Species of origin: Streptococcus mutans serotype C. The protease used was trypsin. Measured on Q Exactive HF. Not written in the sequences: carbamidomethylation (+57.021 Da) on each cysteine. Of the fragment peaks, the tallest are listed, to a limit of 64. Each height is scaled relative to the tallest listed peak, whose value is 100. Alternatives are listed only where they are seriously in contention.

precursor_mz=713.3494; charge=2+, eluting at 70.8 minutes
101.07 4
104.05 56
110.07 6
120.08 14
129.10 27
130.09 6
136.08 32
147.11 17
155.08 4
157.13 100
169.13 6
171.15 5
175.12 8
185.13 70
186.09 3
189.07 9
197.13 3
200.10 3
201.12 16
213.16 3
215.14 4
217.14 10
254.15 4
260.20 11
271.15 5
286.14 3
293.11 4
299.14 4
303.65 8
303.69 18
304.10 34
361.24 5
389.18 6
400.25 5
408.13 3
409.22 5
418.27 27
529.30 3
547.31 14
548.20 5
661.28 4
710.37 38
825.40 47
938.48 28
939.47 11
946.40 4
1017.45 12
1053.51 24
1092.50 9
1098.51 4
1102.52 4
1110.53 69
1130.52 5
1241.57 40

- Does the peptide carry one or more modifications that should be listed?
  No.

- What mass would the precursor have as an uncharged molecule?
  Computed: 1424.684 Da. Method: (m/z − 1.00728) × 2.

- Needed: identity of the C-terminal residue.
  That is lysine (K).

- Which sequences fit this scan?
  ALMGDIDYEGTIK
Confidence: secure

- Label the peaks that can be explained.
  imm M 104.05
y1-H2O 129.10
y1-NH3 130.09
imm Y 136.08
y1 147.11
a2 157.13
b2 185.13
internal-MG 189.07
y2 260.20
internal-GDI 286.14
internal-YE 293.11
internal-MGD 304.10
y3 361.24
y4-H2O 400.25
y4 418.27
y5-H2O 529.30
y5 547.31
y6 710.37
y7 825.40
y8 938.48
y9 1053.51
y10 1110.53
y11 1241.57

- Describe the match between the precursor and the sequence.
  Against the calculated m/z of 713.3501, the error is -1.0 ppm.

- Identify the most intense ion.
  You are looking at a2 at m/z 157.13, which corresponds to the first 2 residues (AL), charge 1+, minus CO.